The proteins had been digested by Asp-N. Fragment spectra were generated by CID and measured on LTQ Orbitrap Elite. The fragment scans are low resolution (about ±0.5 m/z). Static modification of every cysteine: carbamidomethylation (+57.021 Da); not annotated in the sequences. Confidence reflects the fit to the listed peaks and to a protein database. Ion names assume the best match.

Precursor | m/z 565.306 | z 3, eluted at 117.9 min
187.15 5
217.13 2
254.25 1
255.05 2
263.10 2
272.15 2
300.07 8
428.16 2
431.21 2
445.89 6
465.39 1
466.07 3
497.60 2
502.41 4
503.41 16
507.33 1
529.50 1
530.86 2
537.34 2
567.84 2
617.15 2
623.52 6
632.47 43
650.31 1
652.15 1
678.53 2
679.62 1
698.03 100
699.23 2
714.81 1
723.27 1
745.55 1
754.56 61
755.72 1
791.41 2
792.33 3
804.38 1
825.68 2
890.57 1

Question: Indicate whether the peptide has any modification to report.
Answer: No modification to report.

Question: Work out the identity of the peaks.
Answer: {"187.15": "b2", "300.07": "b3", "445.89": "y8++", "502.41": "y9++", "503.41": "y13+++", "623.52": "y11-H2O++", "632.47": "y11++", "678.53": "y6", "679.62": "y6 M+1", "698.03": "y12++", "754.56": "y13++"}

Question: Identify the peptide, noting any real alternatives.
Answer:
  DALMEMIVLHLPSPK, probability 0.99

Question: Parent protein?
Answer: Elongation factor 2 (eft201, O14460), residues 332 to 346.

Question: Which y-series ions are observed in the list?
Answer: y6, y8, y9, y11, y12 and y13.

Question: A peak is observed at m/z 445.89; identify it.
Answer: Ion y8++ is the peak at m/z 445.89: the last 8 residues (VLHLPSPK), charge 2+.

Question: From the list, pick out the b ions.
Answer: b2 and b3.